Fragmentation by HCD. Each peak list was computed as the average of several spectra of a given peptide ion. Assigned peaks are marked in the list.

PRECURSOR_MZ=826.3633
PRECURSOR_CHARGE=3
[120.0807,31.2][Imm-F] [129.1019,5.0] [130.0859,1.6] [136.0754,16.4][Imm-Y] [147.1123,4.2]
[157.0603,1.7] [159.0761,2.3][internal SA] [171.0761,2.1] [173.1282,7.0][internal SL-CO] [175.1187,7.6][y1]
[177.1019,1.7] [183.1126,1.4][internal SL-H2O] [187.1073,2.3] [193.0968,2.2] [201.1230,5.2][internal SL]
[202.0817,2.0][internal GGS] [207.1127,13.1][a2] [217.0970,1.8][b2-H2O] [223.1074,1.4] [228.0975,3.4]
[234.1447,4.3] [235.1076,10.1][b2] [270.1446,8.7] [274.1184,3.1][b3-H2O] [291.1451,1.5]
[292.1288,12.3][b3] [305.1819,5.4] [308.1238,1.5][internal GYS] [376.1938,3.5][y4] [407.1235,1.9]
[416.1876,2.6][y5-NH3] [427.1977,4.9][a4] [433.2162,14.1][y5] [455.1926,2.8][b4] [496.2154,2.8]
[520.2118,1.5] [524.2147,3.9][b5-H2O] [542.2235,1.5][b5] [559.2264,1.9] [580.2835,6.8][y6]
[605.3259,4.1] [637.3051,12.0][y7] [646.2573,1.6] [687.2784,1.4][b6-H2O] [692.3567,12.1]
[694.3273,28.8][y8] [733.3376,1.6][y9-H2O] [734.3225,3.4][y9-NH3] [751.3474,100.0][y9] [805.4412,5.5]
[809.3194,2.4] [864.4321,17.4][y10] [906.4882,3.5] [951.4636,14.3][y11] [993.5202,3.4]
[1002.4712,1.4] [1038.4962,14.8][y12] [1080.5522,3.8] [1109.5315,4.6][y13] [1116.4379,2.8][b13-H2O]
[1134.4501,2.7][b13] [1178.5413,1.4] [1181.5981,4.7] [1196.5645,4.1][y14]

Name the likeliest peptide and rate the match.
SFGYSYGGGSGGGFSASSLGGGFGGGSR [99%]

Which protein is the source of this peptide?
Keratin, type I cytoskeletal 9 (KRT9, P35527), residues 68 to 95.

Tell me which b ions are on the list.
b2, b3, b4, b5 and b13.